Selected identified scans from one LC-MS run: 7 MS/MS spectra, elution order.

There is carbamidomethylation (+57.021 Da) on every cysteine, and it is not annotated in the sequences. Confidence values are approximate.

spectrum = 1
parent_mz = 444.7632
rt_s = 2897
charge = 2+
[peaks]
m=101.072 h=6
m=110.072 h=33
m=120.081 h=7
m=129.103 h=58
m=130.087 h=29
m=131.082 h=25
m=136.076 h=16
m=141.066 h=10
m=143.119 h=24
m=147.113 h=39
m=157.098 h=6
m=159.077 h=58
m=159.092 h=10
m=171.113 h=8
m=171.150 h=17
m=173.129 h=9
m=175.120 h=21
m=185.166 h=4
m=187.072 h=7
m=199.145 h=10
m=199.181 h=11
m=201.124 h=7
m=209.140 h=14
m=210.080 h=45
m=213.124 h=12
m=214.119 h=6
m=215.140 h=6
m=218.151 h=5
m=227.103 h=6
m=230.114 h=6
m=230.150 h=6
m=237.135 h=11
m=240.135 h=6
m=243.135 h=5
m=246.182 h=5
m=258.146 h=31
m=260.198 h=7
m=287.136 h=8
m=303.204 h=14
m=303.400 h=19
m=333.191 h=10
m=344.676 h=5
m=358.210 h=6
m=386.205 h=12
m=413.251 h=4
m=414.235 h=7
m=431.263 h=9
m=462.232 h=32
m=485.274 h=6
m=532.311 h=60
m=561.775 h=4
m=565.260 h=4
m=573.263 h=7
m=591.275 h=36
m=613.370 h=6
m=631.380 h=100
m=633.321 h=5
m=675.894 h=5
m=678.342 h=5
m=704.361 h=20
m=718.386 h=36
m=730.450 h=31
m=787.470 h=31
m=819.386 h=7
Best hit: TGVVTQGVK
Confidence: confident, 99%
Theoretical neutral mass: 887.5076 Da
From protein: Electron transfer flavoprotein subunit beta (Etfb, Q8MR58)
Protein's organism: Drosophila melanogaster
Marked peaks:
ion	m/z
Imm-Q	101.072
y1-H2O	129.103
y1-NH3	130.087
a2	131.082
b2-H2O	141.066
y1	147.113
int(GV)	157.098
b2	159.077
int(VV-CO)	171.150
int(VT-CO)	173.129
int(VV)	199.145
int(VT)	201.124
int(TQ)	230.114
a3	230.150
b3-H2O	240.135
y2	246.182
b3	258.146
int(TQG)	287.136
y3	303.204
int(VTQG)	386.205
y4-H2O	413.251
y4-NH3	414.235
y4	431.263
y5	532.311
y6-H2O	613.370
y6	631.380
y7	730.450
y8	787.470
Further peaks fit a co-eluting peptide: ADLEETGR (2+), giving y1 175.120, b2 187.072, y3 333.191, y4 462.232, y5 591.275, y6 704.361, y7 819.386

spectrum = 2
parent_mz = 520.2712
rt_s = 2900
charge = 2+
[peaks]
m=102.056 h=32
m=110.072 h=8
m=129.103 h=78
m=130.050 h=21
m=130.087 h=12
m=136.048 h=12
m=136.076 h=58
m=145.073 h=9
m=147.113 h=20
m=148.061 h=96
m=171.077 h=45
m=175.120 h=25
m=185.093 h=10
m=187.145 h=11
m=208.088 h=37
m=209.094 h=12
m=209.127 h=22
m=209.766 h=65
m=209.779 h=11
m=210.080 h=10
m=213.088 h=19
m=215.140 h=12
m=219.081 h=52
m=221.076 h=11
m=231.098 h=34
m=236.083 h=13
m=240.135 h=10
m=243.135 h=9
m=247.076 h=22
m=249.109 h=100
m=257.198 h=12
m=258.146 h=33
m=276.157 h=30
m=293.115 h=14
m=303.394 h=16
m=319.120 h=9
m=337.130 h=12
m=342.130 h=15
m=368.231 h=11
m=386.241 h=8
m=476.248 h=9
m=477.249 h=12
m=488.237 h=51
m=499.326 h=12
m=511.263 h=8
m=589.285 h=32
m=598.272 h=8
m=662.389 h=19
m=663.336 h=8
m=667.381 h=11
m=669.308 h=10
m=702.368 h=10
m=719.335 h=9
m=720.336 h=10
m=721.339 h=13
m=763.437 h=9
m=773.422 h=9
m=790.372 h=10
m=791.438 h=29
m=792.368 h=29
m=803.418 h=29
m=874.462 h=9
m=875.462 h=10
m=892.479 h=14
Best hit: KKELYETE
Confidence: confident, 99%
Theoretical neutral mass: 1038.5233 Da
From protein: NADH dehydrogenase [ubiquinone] 1 alpha subcomplex assembly factor 3 (NdufAF3, Q9W1H9)
Protein's organism: Drosophila melanogaster
Marked peaks:
ion	m/z
Imm-E	102.056
y1-H2O	130.050
Imm-Y	136.076
y1	148.061
y2-H2O	231.098
y2	249.109
b2	257.198
b3-H2O	368.231
b3	386.241
b4	499.326
parent-H2O++	511.263
b5	662.389
a6	763.437
b6-H2O	773.422
b6	791.438
b7-H2O	874.462
b7-NH3	875.462
b7	892.479

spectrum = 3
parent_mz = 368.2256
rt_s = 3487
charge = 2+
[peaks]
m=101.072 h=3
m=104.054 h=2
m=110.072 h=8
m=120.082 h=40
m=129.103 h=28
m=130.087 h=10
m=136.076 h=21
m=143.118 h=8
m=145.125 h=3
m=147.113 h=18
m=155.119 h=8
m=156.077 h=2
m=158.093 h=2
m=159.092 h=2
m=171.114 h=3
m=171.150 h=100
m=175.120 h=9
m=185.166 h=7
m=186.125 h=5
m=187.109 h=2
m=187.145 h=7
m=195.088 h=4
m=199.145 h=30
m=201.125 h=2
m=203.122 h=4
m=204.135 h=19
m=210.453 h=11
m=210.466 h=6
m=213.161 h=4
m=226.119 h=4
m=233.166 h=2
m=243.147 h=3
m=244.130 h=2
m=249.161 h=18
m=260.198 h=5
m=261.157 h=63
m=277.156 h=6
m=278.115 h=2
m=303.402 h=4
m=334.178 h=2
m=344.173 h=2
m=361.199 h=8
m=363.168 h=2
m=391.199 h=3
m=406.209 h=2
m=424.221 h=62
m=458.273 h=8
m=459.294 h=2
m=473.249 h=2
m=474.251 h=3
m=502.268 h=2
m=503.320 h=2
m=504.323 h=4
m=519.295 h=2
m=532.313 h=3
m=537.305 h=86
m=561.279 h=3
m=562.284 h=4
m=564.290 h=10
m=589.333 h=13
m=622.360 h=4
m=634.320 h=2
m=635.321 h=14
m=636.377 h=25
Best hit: VVIYGGK
Confidence: confident, 99%
Theoretical neutral mass: 734.4327 Da
From protein: Dihydropteridine reductase (Dhpr, Q9VSU6)
Protein's organism: Drosophila melanogaster
Marked peaks:
ion	m/z
y1-H2O	129.103
y1-NH3	130.087
Imm-Y	136.076
y1	147.113
a2	171.150
int(VI-CO)	185.166
y2-H2O	186.125
y2-NH3	187.109
b2	199.145
y2	204.135
int(VI)	213.161
y3-H2O	243.147
y3-NH3	244.130
int(IY-CO)	249.161
y3	261.157
int(IY)	277.156
int(YGG)	278.115
int(IYG)	334.178
int(IYGG)	391.199
y4-H2O	406.209
y4	424.221
a5	504.323
b5	532.313
y5	537.305
b6	589.333
y6	636.377

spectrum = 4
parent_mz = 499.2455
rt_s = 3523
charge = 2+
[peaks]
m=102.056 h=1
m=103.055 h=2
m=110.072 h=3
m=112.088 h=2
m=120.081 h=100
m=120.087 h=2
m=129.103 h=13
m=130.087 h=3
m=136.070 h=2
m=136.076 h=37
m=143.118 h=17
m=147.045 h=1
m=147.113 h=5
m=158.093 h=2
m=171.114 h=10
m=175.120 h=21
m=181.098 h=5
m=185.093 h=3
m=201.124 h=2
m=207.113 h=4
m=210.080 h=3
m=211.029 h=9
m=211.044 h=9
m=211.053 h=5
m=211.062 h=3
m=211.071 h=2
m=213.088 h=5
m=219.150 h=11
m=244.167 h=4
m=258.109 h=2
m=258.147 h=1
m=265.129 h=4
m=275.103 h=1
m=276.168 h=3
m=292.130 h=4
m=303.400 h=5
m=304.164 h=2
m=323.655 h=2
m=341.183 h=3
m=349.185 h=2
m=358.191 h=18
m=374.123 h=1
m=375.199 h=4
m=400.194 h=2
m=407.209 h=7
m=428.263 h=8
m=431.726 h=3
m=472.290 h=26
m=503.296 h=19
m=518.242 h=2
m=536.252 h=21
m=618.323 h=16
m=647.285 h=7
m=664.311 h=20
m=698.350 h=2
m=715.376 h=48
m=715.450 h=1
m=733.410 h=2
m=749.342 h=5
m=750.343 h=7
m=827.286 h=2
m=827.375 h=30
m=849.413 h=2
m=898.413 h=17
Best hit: VAYQEMTR
Confidence: confident, 99%
Theoretical neutral mass: 996.4699 Da
From protein: GH11143p (Dci, Q8MR61)
Protein's organism: Drosophila melanogaster
Marked peaks:
ion	m/z
Imm-E	102.056
Imm-R-NH3	112.088
Imm-Y	136.076
a2	143.118
y1-NH3	158.093
b2	171.114
y1	175.120
y2	276.168
y5-H2O++	323.655
y3	407.209
y4-H2O	518.242
y4	536.252
y5-NH3	647.285
y5	664.311
y6	827.375
y7	898.413

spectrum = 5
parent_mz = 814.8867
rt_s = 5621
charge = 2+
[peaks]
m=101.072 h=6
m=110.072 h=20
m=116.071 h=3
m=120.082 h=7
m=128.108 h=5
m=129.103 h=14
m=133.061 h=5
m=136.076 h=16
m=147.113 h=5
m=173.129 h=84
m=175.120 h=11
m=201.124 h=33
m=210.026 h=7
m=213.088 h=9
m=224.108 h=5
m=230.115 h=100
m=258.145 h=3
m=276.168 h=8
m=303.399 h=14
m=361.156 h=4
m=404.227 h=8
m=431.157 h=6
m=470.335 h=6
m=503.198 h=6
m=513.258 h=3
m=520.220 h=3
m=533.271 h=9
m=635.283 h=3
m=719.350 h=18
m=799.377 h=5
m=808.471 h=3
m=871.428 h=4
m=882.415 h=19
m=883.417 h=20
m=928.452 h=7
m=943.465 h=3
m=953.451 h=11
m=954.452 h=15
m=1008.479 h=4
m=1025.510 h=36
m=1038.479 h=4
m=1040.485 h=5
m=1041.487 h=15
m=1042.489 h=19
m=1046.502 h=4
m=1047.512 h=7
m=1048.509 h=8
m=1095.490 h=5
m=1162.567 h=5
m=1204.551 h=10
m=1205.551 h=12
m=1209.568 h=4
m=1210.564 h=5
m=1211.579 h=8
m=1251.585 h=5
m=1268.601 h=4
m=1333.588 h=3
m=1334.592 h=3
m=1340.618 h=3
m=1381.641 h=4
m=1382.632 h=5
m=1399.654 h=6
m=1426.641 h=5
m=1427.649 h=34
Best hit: QHDTLGFQQGVGMPN
Confidence: fairly confident, 90%
Theoretical neutral mass: 1627.7413 Da
From protein: Cytochrome c oxidase assembly factor 7 homolog (Coa7, Q9W5N0)
Protein's organism: Drosophila melanogaster
Marked peaks:
ion	m/z
a1	101.072
Imm-H	110.072
Imm-F	120.082
y1	133.061
y2-NH3	213.088
y2	230.115
y3	361.156
b6-NH3	635.283
b7	799.377
b10-NH3	1095.490
b11	1211.579
b12-NH3	1251.585
b12	1268.601
b13-H2O	1381.641
b13-NH3	1382.632
b13	1399.654

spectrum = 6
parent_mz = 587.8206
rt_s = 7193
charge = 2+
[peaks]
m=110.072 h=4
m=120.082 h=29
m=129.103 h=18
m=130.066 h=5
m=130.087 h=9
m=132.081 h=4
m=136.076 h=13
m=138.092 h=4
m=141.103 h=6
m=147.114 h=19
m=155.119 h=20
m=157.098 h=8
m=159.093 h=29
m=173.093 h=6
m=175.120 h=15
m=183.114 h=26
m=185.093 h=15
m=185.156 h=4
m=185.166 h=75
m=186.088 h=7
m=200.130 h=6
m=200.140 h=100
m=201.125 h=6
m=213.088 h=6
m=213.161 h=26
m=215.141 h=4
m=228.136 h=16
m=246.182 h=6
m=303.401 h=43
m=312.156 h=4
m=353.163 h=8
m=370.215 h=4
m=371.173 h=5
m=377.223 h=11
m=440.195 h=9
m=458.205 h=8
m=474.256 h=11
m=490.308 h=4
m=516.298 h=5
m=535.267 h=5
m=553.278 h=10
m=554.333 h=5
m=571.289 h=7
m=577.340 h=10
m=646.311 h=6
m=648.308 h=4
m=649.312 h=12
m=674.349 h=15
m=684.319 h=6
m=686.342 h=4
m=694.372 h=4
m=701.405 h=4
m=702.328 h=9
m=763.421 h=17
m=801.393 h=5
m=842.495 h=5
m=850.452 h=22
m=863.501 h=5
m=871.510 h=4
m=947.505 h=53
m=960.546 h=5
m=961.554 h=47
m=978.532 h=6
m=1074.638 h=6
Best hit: NLPSWSIMVK
Confidence: confident, 99%
Theoretical neutral mass: 1173.6216 Da
From protein: V-type proton ATPase subunit a (Vha100-2, Q9VE75)
Protein's organism: Drosophila melanogaster
Marked peaks:
ion	m/z
y1-H2O	129.103
y1-NH3	130.087
y1	147.114
Imm-W	159.093
a2	200.140
b2	228.136
y2	246.182
int(PSW-H2O)	353.163
int(PSW)	371.173
y3	377.223
int(PSWS)	458.205
y8++	474.256
y4	490.308
int(PSWSI)	571.289
y5	577.340
int(PSWSIM)	702.328
y6	763.421
y7	850.452
y8	947.505

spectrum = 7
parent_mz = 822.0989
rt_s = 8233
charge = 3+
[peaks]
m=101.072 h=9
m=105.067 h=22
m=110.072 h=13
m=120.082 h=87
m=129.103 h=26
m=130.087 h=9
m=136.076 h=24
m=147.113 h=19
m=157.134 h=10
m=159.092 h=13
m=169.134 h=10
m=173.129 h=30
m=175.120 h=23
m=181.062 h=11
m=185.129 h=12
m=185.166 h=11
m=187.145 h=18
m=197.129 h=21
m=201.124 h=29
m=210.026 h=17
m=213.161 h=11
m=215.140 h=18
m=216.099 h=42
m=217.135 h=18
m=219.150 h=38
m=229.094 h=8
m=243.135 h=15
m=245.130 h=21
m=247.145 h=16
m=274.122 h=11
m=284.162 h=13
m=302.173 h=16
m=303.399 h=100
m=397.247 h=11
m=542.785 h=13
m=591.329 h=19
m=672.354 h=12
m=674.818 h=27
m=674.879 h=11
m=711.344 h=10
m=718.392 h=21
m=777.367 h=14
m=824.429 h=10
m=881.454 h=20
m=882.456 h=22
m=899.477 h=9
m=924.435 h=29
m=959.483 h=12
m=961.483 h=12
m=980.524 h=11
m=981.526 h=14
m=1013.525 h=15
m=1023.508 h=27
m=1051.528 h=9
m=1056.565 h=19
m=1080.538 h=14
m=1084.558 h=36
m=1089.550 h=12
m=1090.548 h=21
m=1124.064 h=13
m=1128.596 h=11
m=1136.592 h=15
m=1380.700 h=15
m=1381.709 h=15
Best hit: RICLELGGNAPFIVFDSADIEK
Confidence: fairly confident, 90%
Theoretical neutral mass: 2463.2468 Da
From protein: Succinate-semialdehyde dehydrogenase (Ssadh, Q9VBP6)
Protein's organism: Drosophila melanogaster
Marked peaks:
ion	m/z
Imm-F	120.082
y1-H2O	129.103
y1-NH3	130.087
y1	147.113
int(GGN)	229.094
b10++	542.785
b5	672.354
y7	777.367
b8-NH3	882.456
b8	899.477
y8	924.435
y18++	961.483
b9	1013.525
y9	1023.508
a10	1056.565
b10	1084.558
y10	1136.592
y12	1380.700
y12 13C	1381.709

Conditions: The sample was taken from Drosophila melanogaster. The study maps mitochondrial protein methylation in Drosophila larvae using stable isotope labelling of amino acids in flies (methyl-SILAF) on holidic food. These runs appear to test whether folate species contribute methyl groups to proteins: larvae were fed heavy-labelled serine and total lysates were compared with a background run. Proteins were digested with trypsin. The peptide ions were fragmented by HCD.